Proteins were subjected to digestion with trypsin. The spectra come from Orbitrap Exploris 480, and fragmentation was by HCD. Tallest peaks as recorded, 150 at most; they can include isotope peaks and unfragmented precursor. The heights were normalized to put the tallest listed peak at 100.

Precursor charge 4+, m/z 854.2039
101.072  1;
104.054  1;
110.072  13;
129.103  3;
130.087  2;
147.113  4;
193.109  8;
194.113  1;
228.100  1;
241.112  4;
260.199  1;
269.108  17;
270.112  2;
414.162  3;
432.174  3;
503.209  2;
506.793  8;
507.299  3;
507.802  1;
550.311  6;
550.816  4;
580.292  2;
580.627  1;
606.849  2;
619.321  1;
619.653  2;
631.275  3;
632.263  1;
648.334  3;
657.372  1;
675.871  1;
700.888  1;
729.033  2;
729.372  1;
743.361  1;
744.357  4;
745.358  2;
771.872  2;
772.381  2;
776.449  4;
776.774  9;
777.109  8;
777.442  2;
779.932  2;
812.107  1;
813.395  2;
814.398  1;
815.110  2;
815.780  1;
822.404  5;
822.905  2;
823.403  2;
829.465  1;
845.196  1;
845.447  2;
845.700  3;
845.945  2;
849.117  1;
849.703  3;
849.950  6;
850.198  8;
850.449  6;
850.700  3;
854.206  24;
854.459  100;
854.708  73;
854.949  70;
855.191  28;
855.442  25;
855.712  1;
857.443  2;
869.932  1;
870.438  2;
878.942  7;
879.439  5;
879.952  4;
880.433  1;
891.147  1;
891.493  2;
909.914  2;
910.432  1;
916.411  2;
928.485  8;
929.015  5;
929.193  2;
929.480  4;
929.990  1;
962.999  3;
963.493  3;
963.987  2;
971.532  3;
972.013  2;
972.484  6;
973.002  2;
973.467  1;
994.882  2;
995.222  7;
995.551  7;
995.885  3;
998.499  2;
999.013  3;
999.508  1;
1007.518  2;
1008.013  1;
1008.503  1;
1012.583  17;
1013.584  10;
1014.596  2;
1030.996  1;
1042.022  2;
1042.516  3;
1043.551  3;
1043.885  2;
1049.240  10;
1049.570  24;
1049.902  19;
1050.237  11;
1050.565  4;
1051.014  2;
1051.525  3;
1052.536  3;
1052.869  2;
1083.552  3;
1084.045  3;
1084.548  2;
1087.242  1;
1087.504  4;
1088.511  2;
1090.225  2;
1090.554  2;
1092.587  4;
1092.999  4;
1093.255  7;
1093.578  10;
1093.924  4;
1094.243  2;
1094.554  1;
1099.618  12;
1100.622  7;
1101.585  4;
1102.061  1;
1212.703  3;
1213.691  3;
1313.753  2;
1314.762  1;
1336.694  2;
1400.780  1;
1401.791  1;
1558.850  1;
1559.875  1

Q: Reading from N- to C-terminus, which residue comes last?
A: Residue: lysine (K).

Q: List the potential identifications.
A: HMYAQIIDDERGITLVSASTLSPELREQLK (confidence 99%)

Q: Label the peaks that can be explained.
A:
y1: 147.113
y2: 260.199
y8: 1012.583
y8 2+: 506.793
y9: 1099.618
y9 2+: 550.311
y10: 1212.703
y10 2+: 606.849
y11: 1313.753
y11 2+: 657.372
y12: 1400.780
y12 2+: 700.888
y14: 1558.850
y14 2+: 779.932
y15 2+: 829.465
y21 3+: 776.449
y27 3+: 994.882
y28 3+: 1049.240
b2: 269.108
b3: 432.174
b4: 503.209
b5: 631.275
b6: 744.357
b7: 857.443
b8: 972.484
b9: 1087.504
b13 2+: 771.872
b14 2+: 822.404
b15 2+: 878.942
b16 2+: 928.485
b16 3+: 619.321
b17 2+: 972.013
b17 3+: 648.334
b18 2+: 1007.518
b19 2+: 1051.014
y1-H2O: 129.103
y1-NH3: 130.087
b3-H2O: 414.162
b14-H2O 2+: 813.395
b15-H2O 2+: 869.932
b15-NH3 2+: 870.438
b17-H2O 2+: 962.999
b18-H2O 2+: 998.499
b18-NH3 2+: 999.013
b19-H2O 2+: 1042.022
b19-NH3 2+: 1042.516
a2: 241.112
parent-H2O 4+: 849.703
parent-NH3 4+: 849.950
parent 4+: 854.206
imm. Q: 101.072
imm. M: 104.054
imm. H: 110.072
b2 13C: 270.112
y8 2+ 13C: 507.299
y8 2+ 13C2: 507.802
y9 2+ 13C: 550.816
b16 3+ 13C: 619.653
b6 13C: 745.358
b14 2+ 13C: 822.905
b14 2+ 13C2: 823.403
parent-NH3 4+ 13C: 850.198
parent-NH3 4+ 13C2: 850.449
parent-NH3 4+ 13C3: 850.700
b15 2+ 13C: 879.439
b17-H2O 2+ 13C: 963.493
b17-H2O 2+ 13C2: 963.987
y27 3+ 13C: 995.222
y27 3+ 13C2: 995.551
y27 3+ 13C3: 995.885
b18-NH3 2+ 13C: 999.508
b18 2+ 13C: 1008.013
y8 13C: 1013.584
y8 13C2: 1014.596
y28 3+ 13C: 1049.570
y28 3+ 13C2: 1049.902
y28 3+ 13C3: 1050.237
b19 2+ 13C: 1051.525
b9 13C: 1088.511
y9 13C: 1100.622
y11 13C: 1314.762
y12 13C: 1401.791

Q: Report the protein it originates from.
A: Large ribosomal subunit protein uL18 (rplR, A0A1M6G9C2, Desulfofundulus thermosubterraneus), residues 39 to 68.

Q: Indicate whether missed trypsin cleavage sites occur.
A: Missed cleavage count: 2; located after R11 and R26.